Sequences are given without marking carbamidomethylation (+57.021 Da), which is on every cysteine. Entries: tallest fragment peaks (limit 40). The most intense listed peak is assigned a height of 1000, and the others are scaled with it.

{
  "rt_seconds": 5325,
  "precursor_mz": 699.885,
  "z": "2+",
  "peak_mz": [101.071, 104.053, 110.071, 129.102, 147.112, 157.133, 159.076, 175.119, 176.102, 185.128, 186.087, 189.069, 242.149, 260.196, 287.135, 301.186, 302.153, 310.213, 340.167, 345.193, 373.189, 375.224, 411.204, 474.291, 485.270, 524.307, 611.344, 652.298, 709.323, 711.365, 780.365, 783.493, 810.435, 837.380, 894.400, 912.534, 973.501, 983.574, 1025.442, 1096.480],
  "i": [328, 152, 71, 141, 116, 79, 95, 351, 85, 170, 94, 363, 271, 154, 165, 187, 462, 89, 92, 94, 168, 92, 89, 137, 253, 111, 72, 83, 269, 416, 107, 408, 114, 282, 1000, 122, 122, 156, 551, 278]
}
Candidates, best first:
1. LALQYVPEPSPGK (0.99)
PTMs: none
Bond coverage: 7 of 12
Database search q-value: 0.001
Protein's organism: Mus musculus
Peak labels:
- 101.071: imm. Q
- 129.102: y(1)-H2O
- 147.112: y(1)
- 157.133: a(2)
- 185.128: b(2)
- 301.186: y(3)
- 485.270: y(5)
- 711.365: y(7)
- 810.435: y(8)
- 973.501: y(9)
Looks chimeric with: TGQQAEPLVVDLK, charge 2, m/z 699.39; its peaks: b(2) 159.076, y(2) 260.196, b(3) 287.135, y(3) 375.224, y(4) 474.291, y(7) 783.493, y(8) 912.534, y(9) 983.574

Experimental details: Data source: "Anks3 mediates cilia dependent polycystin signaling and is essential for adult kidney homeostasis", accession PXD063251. The sample derives from Mus musculus. Anti-Anks3 immunoprecipitation with Protein G magnetic beads; SDS-PAGE, 75 kDa band excised, in-gel reduction, alkylation and trypsin digestion; nanoACQUITY C18 nanoLC, Orbitrap HCD MS/MS, label-free quantitation, triplicate injections. The sample: strain: Pkd1 flox/flox; Pax8rtTA; TetOCre; material: primary kidney cell culture; extract: anti-Anks3 immunoprecipitate, 75 kDa gel band. The digest was prepared with trypsin. MS used: Q Exactive Plus.